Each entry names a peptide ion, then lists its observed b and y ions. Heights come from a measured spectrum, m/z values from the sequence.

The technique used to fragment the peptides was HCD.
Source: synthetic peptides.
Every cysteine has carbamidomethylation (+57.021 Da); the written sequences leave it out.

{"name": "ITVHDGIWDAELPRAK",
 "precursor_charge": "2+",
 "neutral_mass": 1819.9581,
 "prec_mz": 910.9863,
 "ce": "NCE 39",
 "peaks": [[147.113, 21, "y(1)"], [215.139, 26, "b(2)"], [451.266, 10, "b(4)"], [471.304, 41, "y(4)"], [566.293, 11, "b(5)"], [584.388, 44, "y(5)"], [623.315, 21, "b(6)"], [713.430, 9, "y(6)"], [754.386, 13, "y(13)++"], [784.468, 100, "y(7)"], [899.495, 30, "y(8)"], [1085.574, 56, "y(9)"], [1198.658, 10, "y(10)"], [1255.679, 76, "y(11)"], [1370.706, 43, "y(12)"], [1507.765, 10, "y(13)"]]}

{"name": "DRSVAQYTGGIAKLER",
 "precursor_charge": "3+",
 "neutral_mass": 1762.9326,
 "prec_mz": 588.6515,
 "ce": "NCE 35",
 "peaks": [[175.119, 51, "y(1)"], [265.140, 7, "b(5)++"], [272.135, 4, "b(2)"], [273.174, 9, "y(4)++"], [304.162, 9, "y(2)"], [308.692, 16, "y(5)++"], [329.169, 16, "b(6)++"], [359.167, 4, "b(3)"], [365.235, 8, "y(6)++"], [393.745, 15, "y(7)++"], [410.701, 7, "b(7)++"], [417.246, 32, "y(3)"], [422.256, 32, "y(8)++"], [458.236, 24, "b(4)"], [461.225, 12, "b(8)++"], [472.780, 27, "y(9)++"], [489.736, 3, "b(9)++"], [518.246, 5, "b(10)++"], [529.273, 57, "b(5)"], [545.341, 33, "y(4)"], [554.311, 8, "y(10)++"], [616.378, 71, "y(5)"], [618.341, 2, "y(11)++"], [653.859, 2, "y(12)++"], [657.331, 100, "b(6)"], [729.462, 11, "y(6)"], [730.896, 1, "b(14)++"], [746.910, 2, "y(14)++"], [786.483, 20, "y(7)"], [795.418, 2, "b(15)++"], [820.395, 24, "b(7)"], [843.505, 65, "y(8)"], [921.442, 5, "b(8)"], [944.552, 31, "y(9)"], [978.464, 3, "b(9)"], [1035.485, 19, "b(10)"], [1107.616, 9, "y(10)"], [1148.569, 2, "b(11)"]]}

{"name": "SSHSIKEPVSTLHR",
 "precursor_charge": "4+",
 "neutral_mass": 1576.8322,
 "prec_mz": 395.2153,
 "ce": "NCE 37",
 "peaks": [[156.593, 10, "y(2)++"], [175.071, 6, "b(2)"], [175.119, 57, "y(1)"], [213.135, 3, "y(3)++"], [263.658, 3, "y(4)++"], [270.492, 8, "y(7)+++"], [307.174, 7, "y(5)++"], [312.130, 24, "b(3)"], [312.178, 59, "y(2)"], [356.709, 3, "y(6)++"], [385.196, 7, "b(7)++"], [399.162, 26, "b(4)"], [405.235, 4, "y(7)++"], [425.262, 33, "y(3)"], [433.722, 7, "b(8)++"], [512.246, 5, "b(5)"], [526.310, 25, "y(4)"], [613.342, 100, "y(5)"], [640.341, 3, "b(6)"], [712.410, 32, "y(6)"], [769.384, 3, "b(7)"], [809.463, 9, "y(7)"]]}

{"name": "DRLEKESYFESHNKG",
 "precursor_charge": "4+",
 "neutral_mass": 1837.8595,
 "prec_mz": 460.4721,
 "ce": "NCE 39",
 "peaks": [[204.134, 34, "y(2)"], [228.122, 16, "y(4)++"], [271.638, 20, "y(5)++"], [272.135, 62, "b(2)"], [318.177, 45, "y(3)"], [385.219, 36, "b(3)"], [386.203, 28, "b(6)++"], [409.693, 22, "y(7)++"], [429.719, 20, "b(7)++"], [455.236, 30, "y(4)"], [491.225, 11, "y(8)++"], [511.251, 7, "b(8)++"], [514.262, 100, "b(4)"], [534.741, 7, "y(9)++"], [542.268, 42, "y(5)"], [642.357, 40, "b(5)"], [671.311, 21, "y(6)"], [771.400, 9, "b(6)"], [818.379, 26, "y(7)"]]}

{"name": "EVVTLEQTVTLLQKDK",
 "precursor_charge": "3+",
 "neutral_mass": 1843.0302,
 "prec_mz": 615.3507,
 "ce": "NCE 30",
 "peaks": [[147.113, 6, "y(1)"], [229.118, 22, "b(2)"], [262.140, 6, "y(2)"], [328.187, 2, "b(3)"], [390.235, 6, "y(3)"], [423.258, 2, "y(7)++"], [472.792, 2, "y(8)++"], [518.293, 9, "y(4)"], [523.316, 2, "y(9)++"], [587.346, 17, "y(10)++"], [631.377, 14, "y(5)"], [651.867, 54, "y(11)++"], [708.409, 57, "y(12)++"], [744.461, 8, "y(6)"], [758.933, 100, "y(13)++"], [808.467, 51, "y(14)++"], [845.509, 34, "y(7)"], [858.001, 2, "y(15)++"], [944.578, 14, "y(8)"], [1045.625, 19, "y(9)"], [1173.684, 10, "y(10)"], [1302.726, 7, "y(11)"]]}

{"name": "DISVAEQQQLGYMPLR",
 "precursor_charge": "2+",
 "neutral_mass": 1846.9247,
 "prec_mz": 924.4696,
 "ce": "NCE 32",
 "peaks": [[175.119, 95, "y(1)"], [229.118, 71, "b(2)"], [316.150, 42, "b(3)"], [385.256, 100, "y(3)"], [486.256, 21, "b(5)"], [516.296, 58, "y(4)"], [679.360, 30, "y(5)"], [736.381, 91, "y(6)"], [849.465, 60, "y(7)"], [977.524, 75, "y(8)"], [1105.582, 49, "y(9)"], [1233.641, 31, "y(10)"], [1362.683, 28, "y(11)"], [1433.721, 43, "y(12)"]]}

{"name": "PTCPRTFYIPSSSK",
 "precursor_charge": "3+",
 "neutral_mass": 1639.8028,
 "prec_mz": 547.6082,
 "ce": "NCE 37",
 "peaks": [[147.113, 29, "y(1)"], [199.108, 16, "b(2)"], [234.145, 33, "y(2)"], [253.134, 6, "y(5)++"], [306.650, 1, "b(5)++"], [321.177, 33, "y(3)"], [357.174, 3, "b(6)++"], [408.209, 21, "y(4)"], [430.708, 8, "b(7)++"], [505.262, 100, "y(5)"], [512.239, 12, "b(8)++"], [568.781, 3, "b(9)++"], [612.292, 2, "b(5)"], [618.346, 7, "y(6)"], [641.843, 13, "y(11)++"], [704.340, 1, "b(12)++"], [713.340, 4, "b(6)"], [721.858, 14, "y(12)++"], [772.382, 26, "y(13)++"], [781.409, 3, "y(7)"], [860.408, 12, "b(7)"], [1023.472, 25, "b(8)"], [1029.525, 1, "y(9)"], [1136.556, 10, "b(9)"]]}

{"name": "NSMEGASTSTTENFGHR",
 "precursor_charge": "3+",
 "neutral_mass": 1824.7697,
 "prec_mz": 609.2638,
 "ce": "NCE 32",
 "peaks": [[175.119, 66, "y(1)"], [202.082, 88, "b(2)"], [333.123, 38, "b(3)"], [369.199, 48, "y(3)"], [430.704, 18, "y(7)++"], [462.165, 9, "b(4)"], [481.228, 16, "y(8)++"], [516.268, 46, "y(4)"], [524.744, 25, "y(9)++"], [575.268, 43, "y(10)++"], [618.784, 48, "y(11)++"], [630.311, 73, "y(5)"], [654.302, 21, "y(12)++"], [682.813, 66, "y(13)++"], [747.334, 64, "y(14)++"], [759.353, 68, "y(6)"], [812.855, 21, "y(15)++"], [856.371, 7, "y(16)++"], [860.401, 100, "y(7)"], [961.449, 89, "y(8)"], [1048.481, 95, "y(9)"], [1149.528, 41, "y(10)"], [1236.560, 43, "y(11)"], [1364.619, 11, "y(13)"]]}

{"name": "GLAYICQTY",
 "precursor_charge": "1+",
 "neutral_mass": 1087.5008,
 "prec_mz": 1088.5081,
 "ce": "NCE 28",
 "peaks": [[171.113, 9, "b(2)"], [182.081, 11, "y(1)"], [242.150, 67, "b(3)"], [283.129, 9, "y(2)"], [405.213, 100, "b(4)"], [411.187, 20, "y(3)"], [518.297, 46, "b(5)"], [571.218, 89, "y(4)"], [678.328, 33, "b(6)"], [684.302, 14, "y(5)"], [806.387, 23, "b(7)"], [847.365, 12, "y(6)"], [918.403, 6, "y(7)"]]}

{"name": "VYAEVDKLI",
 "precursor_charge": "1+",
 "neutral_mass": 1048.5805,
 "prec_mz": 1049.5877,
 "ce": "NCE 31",
 "peaks": [[263.139, 51, "b(2)"], [334.176, 43, "b(3)"], [373.281, 28, "y(3)"], [463.219, 89, "b(4)"], [488.308, 16, "y(4)"], [562.287, 28, "b(5)"], [587.376, 7, "y(5)"], [677.314, 22, "b(6)"], [787.456, 8, "y(7)"], [805.409, 23, "b(7)"], [918.493, 100, "b(8)"]]}

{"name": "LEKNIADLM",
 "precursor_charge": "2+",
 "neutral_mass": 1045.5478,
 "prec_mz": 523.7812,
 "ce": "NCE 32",
 "peaks": [[150.058, 100, "y(1)"], [243.134, 15, "b(2)"], [263.142, 32, "y(2)"], [371.229, 5, "b(3)"], [392.714, 19, "b(7)++"], [485.272, 19, "b(4)"], [598.356, 21, "b(5)"], [784.420, 87, "b(7)"], [804.428, 18, "y(7)"], [897.504, 17, "b(8)"], [933.471, 8, "y(8)"]]}

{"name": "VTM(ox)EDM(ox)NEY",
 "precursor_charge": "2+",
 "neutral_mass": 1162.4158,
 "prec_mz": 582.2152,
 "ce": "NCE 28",
 "peaks": [[182.081, 100, "y(1)"], [201.123, 25, "b(2)"], [311.124, 3, "y(2)"], [348.159, 5, "b(3)"], [477.201, 12, "b(4)"], [592.228, 25, "b(5)"], [739.264, 19, "b(6)"], [853.307, 27, "b(7)"], [982.349, 17, "b(8)"]]}